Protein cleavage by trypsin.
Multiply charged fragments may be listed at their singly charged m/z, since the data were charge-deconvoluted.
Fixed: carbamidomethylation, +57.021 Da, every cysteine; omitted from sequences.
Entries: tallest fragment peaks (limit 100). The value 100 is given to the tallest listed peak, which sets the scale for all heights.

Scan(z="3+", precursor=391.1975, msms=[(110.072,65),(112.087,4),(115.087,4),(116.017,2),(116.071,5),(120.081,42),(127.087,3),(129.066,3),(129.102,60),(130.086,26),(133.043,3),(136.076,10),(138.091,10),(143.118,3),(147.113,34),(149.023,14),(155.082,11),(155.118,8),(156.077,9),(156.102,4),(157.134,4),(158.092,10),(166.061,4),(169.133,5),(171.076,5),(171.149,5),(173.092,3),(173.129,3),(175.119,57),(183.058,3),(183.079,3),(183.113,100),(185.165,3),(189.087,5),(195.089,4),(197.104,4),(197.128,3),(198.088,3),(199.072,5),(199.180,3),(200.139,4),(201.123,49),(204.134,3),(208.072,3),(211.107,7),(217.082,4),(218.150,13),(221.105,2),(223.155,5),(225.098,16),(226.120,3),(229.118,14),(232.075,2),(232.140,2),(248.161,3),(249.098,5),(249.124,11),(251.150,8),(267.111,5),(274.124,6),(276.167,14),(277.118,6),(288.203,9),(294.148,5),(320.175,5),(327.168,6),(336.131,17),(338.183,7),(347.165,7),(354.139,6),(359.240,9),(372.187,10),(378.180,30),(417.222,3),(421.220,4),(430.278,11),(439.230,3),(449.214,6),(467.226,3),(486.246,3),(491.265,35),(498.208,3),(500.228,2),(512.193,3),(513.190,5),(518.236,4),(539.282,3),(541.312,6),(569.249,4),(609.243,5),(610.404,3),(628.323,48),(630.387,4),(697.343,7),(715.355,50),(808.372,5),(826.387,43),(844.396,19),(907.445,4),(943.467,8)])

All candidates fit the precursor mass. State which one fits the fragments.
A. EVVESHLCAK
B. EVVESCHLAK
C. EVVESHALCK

A

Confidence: 99%
Peak assignments: 110.072 H immonium, 129.102 y1-H2O, 130.086 y1-NH3, 133.043 C(cam) immonium, 147.113 y1, 200.139 y2-H2O, 201.123 a2, 211.107 b2-H2O, 218.150 y2, 229.118 b2, 336.131 ESH-H2O internal, 338.183 SHL internal, 354.139 ESH internal, 378.180 y3, 467.226 ESHL internal, 491.265 y4, 628.323 y5, 697.343 y6-H2O, 715.355 y6, 826.387 y7-H2O, 844.396 y7, 943.467 y8